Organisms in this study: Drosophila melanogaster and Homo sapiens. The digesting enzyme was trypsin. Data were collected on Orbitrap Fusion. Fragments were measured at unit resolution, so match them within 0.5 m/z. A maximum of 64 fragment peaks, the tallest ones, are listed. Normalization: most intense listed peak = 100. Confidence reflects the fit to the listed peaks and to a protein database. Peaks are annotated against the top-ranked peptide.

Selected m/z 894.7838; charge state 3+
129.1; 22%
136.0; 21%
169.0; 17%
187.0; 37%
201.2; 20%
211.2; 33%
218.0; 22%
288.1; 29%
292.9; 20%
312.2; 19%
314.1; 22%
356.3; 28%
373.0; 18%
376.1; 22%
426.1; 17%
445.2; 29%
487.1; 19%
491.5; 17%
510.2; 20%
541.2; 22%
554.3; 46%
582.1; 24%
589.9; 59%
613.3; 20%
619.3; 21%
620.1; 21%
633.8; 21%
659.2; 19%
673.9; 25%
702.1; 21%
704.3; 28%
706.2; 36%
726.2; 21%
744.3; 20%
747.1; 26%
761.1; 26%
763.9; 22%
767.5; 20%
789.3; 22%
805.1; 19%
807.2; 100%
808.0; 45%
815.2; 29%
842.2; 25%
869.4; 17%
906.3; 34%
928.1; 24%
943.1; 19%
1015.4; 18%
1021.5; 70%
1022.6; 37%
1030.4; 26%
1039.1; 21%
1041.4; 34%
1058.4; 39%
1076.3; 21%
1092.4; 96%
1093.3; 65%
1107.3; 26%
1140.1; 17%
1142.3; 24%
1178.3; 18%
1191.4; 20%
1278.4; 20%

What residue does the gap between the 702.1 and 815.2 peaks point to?
Between the peaks lies a gap of 113.1, matching leucine or isoleucine (L/I), for which the residue mass is 113.1.

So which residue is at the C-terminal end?
The residue is lysine (K).

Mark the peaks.
136.0 imm. Y
187.0 b4^2+
218.0 y2
373.0 b4
376.1 y4
487.1 y5-17
554.3 b10^2+
589.9 b11^2+
619.3 y6
702.1 b7
706.2 y7
789.3 y8-18
807.2 y8
808.0 y8 13C
815.2 b8
906.3 y9
1021.5 y10
1022.6 y10 13C
1092.4 y11
1093.3 y11 13C
1107.3 b10
1178.3 b11
1191.4 y12
1278.4 y13

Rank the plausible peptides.
LDGSSEIIYEALISVADVTSDQSAAK [99%]

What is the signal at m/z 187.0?
For m/z 187.0, the assignment is b4^2+: the first 4 residues (LDGS), charge 2+.

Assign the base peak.
m/z 807.2 is identified as y8, representing the last 8 residues (TSDQSAAK), charge 1+.

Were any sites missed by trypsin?
No site was missed.